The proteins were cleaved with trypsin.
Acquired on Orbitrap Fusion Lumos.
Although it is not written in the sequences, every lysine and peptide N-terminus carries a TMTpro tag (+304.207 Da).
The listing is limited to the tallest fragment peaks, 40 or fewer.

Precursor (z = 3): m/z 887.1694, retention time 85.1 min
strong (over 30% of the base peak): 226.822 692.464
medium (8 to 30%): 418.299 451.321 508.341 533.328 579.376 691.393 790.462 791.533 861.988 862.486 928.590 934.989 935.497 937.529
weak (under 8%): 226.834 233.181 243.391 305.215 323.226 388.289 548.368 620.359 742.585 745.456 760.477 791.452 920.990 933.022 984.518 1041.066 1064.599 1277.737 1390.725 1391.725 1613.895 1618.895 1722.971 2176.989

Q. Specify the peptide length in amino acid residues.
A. Length: 21 residues.

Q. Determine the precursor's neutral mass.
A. That works out to 2658.486 Da: (m/z − 1.00728) × 3.

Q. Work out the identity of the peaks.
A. {"451.321": "y1 +K", "508.341": "y2 +G", "579.376": "y3 +A", "692.464": "y4 +I", "791.533": "y5 +V", "928.590": "y6 +H", "1722.971": "y15", "861.988": "y15++", "418.299": "b1 +L", "533.328": "b2 +N[Deamidated]", "620.359": "b3 +S", "691.393": "b4 +A", "790.462": "b5 +V", "937.529": "b6 +F", "1390.725": "b12", "934.989": "b16++", "984.518": "b17++ +V", "1041.066": "b18++ +I", "305.215": "cleaved tag", "862.486": "y15++ isotope", "935.497": "b16++ isotope", "1391.725": "b12 isotope"}

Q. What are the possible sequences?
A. LN[Deamidated]SAVFPGGQGGPLMHVIAGK (high, 99%)

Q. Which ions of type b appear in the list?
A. b1, b2, b3, b4, b5, b6, b12, b16, b17 and b18.

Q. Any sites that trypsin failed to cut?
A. It has none.

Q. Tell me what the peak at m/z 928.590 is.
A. The peak at m/z 928.590 is the ion y6, which here means the last 6 residues (HVIAGK), charge 1+.

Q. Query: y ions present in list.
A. y1, y2, y3, y4, y5, y6 and y15.